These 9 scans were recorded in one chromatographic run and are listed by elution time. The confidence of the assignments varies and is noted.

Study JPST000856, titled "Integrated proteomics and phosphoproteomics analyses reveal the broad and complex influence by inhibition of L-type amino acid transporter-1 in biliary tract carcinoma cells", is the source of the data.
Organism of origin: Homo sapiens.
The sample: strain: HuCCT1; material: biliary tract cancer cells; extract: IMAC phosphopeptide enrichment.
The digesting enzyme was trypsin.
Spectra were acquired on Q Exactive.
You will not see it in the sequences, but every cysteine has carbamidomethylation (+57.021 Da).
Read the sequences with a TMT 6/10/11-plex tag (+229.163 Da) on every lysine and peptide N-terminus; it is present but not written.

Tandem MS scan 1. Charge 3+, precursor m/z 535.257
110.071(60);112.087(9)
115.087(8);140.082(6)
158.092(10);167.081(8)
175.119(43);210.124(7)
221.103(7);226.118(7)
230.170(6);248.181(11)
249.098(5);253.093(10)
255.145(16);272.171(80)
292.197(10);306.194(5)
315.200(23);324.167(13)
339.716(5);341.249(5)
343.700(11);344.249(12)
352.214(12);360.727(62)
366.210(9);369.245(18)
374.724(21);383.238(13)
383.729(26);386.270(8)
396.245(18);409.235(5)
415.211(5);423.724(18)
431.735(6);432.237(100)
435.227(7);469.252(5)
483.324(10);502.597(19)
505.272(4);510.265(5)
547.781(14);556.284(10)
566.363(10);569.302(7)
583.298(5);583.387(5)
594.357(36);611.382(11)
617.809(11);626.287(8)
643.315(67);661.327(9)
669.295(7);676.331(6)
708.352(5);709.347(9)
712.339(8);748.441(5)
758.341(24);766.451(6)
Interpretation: no confident match
Observed mass: 1602.749 Da

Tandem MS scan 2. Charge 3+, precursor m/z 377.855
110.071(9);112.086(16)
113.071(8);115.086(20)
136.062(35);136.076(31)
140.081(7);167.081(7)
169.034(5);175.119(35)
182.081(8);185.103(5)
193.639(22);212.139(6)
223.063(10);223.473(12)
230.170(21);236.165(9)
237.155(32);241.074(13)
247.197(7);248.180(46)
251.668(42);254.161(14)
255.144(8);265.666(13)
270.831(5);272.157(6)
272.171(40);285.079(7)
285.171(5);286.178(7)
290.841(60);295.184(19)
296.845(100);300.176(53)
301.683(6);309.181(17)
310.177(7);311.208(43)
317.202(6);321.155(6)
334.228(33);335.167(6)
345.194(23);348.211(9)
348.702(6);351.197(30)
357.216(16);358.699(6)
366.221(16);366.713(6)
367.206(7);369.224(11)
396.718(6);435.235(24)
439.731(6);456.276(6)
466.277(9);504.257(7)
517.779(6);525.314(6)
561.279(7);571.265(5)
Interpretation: SRGS[Phospho]PYR (confidence 50%); else another sequence or form (confidence 50%)
Observed mass: 1130.543 Da
Labelled peaks: y1 (175.12), y3 (435.24), b1 (317.20), b2 2+ (237.16), b3 2+ (265.67), y2-NH3 (321.16), y4-H3PO4 (504.26), y5-H3PO4 (561.28), b2-NH3 (456.28), b4-H3PO4 2+ (300.18), b5-H3PO4 2+ (348.70), precursor-H3PO4 3+ (345.19), R-NH3 immonium (112.09), Y immonium (136.08), whole tag (230.17)

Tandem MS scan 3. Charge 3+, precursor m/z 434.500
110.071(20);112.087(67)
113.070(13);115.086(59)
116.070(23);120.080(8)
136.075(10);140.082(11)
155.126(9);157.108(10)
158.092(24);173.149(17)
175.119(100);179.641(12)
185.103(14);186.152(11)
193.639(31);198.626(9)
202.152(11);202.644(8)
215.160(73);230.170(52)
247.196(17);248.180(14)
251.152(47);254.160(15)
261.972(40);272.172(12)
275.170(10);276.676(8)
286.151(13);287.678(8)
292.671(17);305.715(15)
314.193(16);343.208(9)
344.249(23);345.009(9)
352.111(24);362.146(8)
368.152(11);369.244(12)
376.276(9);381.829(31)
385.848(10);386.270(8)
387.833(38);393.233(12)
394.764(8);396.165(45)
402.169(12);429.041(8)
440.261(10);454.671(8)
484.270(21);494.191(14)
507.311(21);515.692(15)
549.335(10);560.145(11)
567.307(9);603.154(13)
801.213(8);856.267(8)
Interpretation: no peptide assigned
Observed mass: 1300.478 Da

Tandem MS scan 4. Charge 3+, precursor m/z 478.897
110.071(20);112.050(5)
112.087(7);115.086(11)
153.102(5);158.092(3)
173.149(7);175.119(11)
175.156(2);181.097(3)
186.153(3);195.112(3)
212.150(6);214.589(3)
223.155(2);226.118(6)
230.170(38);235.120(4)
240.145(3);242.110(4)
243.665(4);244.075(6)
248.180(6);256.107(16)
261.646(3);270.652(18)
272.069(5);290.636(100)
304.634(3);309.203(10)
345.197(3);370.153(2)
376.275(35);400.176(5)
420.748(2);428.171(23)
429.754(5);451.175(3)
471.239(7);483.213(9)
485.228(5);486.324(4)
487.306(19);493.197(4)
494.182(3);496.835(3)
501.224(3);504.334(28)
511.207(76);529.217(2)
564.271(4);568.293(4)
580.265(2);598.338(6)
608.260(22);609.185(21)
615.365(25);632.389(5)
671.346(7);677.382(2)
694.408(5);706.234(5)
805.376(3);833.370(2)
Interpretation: T[Phospho]NT[Phospho]PQQK (confidence 50%); else another sequence or form (confidence 50%)
Observed mass: 1433.669 Da
Labelled peaks: y1 (376.28), y2 (504.33), y3 (632.39), b3 (706.23), y2-H2O (486.32), y2-NH3 (487.31), y3-NH3 (615.37), b3-H3PO4 (608.26), b5-H3PO4 (833.37), whole tag (230.17)

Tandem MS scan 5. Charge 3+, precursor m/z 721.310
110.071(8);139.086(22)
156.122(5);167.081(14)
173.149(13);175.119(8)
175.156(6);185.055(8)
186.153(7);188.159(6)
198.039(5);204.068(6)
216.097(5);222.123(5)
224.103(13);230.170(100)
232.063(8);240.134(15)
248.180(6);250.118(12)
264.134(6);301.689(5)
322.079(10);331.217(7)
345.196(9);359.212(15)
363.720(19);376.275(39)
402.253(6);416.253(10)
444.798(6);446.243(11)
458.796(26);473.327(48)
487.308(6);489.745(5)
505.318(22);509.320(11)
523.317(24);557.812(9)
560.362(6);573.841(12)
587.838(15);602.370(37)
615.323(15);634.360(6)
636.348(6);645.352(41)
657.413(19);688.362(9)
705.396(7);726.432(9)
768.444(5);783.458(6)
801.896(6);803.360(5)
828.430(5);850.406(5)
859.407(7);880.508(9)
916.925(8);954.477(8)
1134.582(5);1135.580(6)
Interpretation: unknown
Observed mass: 2160.908 Da

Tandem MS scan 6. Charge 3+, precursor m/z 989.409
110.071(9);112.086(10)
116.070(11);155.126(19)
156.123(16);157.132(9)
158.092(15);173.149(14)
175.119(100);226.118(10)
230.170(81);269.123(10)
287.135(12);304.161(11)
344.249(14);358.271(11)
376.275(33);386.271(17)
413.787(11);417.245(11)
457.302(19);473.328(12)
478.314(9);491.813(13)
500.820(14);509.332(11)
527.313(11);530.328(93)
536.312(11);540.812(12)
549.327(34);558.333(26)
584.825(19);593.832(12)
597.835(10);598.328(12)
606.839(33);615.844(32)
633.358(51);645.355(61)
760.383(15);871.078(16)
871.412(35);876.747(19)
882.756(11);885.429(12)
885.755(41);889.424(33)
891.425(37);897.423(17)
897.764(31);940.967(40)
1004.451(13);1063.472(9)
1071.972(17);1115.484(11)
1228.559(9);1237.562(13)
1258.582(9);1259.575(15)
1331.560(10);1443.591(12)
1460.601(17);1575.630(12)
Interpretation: not identified
Observed mass: 2965.205 Da

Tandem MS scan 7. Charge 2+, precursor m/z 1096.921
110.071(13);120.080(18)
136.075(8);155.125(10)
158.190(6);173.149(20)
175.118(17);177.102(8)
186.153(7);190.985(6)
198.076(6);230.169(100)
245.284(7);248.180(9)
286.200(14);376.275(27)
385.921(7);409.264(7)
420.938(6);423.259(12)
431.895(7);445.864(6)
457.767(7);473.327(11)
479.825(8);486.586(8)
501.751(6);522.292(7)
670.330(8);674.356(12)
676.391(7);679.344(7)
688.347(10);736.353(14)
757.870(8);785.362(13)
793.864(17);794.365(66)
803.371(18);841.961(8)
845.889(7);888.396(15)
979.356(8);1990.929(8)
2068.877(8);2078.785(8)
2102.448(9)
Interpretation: unidentified
Observed mass: 2191.827 Da

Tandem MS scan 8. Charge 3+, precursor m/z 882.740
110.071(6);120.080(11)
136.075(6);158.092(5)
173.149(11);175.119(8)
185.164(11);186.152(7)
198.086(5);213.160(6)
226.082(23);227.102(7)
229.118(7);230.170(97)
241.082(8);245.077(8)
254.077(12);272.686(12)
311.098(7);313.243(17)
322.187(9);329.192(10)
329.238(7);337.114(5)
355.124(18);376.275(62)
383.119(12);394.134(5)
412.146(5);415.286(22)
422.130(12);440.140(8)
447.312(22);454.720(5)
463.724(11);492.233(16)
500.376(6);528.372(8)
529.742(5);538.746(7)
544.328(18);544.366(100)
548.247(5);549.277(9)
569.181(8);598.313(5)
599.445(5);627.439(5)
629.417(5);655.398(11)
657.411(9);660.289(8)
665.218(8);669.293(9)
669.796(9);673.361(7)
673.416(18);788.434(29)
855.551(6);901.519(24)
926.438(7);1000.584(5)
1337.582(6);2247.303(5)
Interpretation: unknown
Observed mass: 2645.198 Da

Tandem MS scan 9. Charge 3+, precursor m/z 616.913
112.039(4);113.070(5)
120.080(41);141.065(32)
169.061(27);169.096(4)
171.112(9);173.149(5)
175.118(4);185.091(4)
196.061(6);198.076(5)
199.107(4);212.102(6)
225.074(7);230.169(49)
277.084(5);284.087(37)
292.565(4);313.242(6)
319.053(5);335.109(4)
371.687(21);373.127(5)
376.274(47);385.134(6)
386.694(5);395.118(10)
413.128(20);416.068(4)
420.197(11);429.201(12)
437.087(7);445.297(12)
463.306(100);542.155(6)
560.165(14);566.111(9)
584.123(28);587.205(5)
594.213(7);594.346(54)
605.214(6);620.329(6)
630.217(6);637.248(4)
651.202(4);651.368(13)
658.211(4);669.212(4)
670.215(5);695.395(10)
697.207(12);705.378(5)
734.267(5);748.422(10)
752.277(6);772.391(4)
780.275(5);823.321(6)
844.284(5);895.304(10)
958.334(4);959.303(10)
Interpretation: no peptide assigned
Observed mass: 1847.717 Da